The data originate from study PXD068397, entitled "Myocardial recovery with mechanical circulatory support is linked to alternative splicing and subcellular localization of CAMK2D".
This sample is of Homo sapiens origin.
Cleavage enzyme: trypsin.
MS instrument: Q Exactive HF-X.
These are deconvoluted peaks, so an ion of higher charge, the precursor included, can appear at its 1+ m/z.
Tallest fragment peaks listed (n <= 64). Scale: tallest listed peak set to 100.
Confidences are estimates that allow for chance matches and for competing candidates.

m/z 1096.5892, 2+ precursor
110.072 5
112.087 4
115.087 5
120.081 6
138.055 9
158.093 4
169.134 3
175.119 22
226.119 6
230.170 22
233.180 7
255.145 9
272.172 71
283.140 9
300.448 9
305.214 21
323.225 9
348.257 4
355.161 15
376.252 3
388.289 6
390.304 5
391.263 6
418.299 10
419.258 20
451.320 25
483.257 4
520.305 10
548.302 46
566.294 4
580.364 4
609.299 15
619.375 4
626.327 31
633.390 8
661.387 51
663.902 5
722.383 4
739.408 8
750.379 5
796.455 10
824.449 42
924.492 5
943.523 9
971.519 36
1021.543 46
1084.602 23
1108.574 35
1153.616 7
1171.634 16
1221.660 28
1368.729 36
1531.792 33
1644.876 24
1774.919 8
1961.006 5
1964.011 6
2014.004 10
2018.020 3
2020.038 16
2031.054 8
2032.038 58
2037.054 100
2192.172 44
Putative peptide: [+304.2071]-NELYFLSPGQLPQEPR
Confidence: confident
PTMs: a TMTpro tag on the N-terminus
Calculated mass: 2191.1598 Da
Precursor error: +1.8 ppm
Matched intensity: 68%
Source protein: ATP-binding cassette sub-family A member 6 (ABCA6, Q8N139)
Location: 889-904
Protein's organism: Homo sapiens
Fragment annotation: 112.09 imm R-NH3, 120.08 imm F, 158.09 y1-NH3+, 175.12 y1+, 226.12 int. PQ, 255.15 y2-NH3+, 272.17 y2+, 283.14 int. PGQ, 305.21 whole tag, 355.16 int. PQE, 391.26 a1+, 419.26 b1+, 520.31 a2+, 548.30 b2+, 609.30 y5-NH3+, 626.33 y5+, 633.39 a3+, 661.39 b3+, 722.38 y6-NH3+, 739.41 y6+, 796.46 a4+, 824.45 b4+, 924.49 y8+, 943.52 a5+, 971.52 b5+, 1021.54 y9+, 1084.60 b6+, 1108.57 y10+, 1153.62 b7-H2O+, 1171.63 b7+, 1221.66 y11+, 1368.73 y12+, 1531.79 y13+, 1644.88 y14+, 2192.17 prec+